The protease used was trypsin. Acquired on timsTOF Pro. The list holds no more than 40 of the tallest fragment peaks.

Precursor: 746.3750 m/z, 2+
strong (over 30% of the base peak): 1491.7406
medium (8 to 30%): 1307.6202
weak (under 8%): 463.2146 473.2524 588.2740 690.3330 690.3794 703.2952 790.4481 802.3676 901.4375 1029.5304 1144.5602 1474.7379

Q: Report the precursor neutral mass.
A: Applying (m/z − 1.00728) × 2 yields 1490.735 Da.

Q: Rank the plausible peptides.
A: LAYDKVVDDSNPR (confidence 0.99)

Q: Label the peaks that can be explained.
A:
463.2146	b4
473.2524	y4
588.2740	y5
690.3794	b6
703.2952	y6
802.3676	y7
901.4375	y8
1029.5304	y9
1144.5602	y10
1307.6202	y11
1491.7406	parent

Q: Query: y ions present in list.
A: y4, y5, y6, y7, y8, y9, y10 and y11.